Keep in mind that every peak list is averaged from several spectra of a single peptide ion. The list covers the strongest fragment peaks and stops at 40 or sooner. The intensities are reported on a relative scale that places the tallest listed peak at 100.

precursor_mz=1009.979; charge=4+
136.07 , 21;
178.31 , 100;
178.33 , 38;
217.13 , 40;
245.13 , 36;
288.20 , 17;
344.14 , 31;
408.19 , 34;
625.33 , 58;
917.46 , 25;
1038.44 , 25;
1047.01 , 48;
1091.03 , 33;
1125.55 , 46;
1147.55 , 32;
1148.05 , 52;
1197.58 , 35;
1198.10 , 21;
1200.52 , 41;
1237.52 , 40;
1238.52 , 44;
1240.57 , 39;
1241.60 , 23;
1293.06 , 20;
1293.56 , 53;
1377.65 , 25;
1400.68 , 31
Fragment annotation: 288.20 (y2 +LR), 625.33 (y5 +AHE), 1125.55 (y10), 1240.57 (y11 +N[Deamidated]), 1377.65 (y12 +H), 1047.01 (y19++), 1147.55 (y21++ +NS), 1400.68 (y25++), 1038.44 (b11), 1237.52 (b13 +AQ), 408.19 (internal PFY), 136.07 (immonium Y), 1148.05 (y21++ M+1), 1238.52 (b13 M+1)
Suggested sequence: YPTAGSSSASEAQPFYVNSPYGITLAHN[Deamidated]GNLTN[Deamidated]AHELR
Match confidence: 0.45
Close rivals: YPTAGSSSASEAQPFYVNSPYGITLAHN[Deamidated]GN[Deamidated]LTNAHELR [0.10]; something else [0.45]

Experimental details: organism=Escherichia coli. Fragmented using HCD.